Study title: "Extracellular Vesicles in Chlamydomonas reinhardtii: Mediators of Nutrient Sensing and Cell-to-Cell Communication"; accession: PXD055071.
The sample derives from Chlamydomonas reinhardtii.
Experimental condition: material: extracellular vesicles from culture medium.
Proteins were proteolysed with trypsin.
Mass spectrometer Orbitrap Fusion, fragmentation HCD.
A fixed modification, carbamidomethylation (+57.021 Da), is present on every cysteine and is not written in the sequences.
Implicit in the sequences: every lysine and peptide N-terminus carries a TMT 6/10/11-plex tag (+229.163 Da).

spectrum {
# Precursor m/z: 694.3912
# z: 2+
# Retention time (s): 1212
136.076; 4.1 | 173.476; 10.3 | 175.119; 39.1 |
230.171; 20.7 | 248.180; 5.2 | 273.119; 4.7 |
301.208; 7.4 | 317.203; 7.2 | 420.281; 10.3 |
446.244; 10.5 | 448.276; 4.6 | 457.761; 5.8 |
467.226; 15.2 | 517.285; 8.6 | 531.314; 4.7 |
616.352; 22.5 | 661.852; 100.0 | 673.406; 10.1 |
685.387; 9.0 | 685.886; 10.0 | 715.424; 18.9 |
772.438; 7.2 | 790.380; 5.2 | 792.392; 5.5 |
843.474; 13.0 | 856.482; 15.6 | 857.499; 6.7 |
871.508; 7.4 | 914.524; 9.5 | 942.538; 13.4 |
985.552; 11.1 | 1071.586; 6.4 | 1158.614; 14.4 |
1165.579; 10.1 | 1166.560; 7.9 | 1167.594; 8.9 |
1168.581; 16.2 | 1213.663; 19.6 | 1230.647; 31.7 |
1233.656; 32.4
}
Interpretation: SEAVVQAALDR - 0.99
Modified residues: only the fixed ones
Molecular formula: C56[13C]4H103N16[15N]O20
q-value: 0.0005
Measured neutral mass: 1386.768 Da
Explained peaks:
ion	m/z
y1	175.119
b4	616.352
whole tag	230.171
b10	1213.663
b5	715.424
y9	942.538
b6	843.474
b8	985.552
b2	446.244
parent-NH3 2+	685.886
b7	914.524
parent-H2O 2+	685.387
b3	517.285
y8	871.508
y7	772.438
b1	317.203
y10	1071.586
y2-NH3	273.119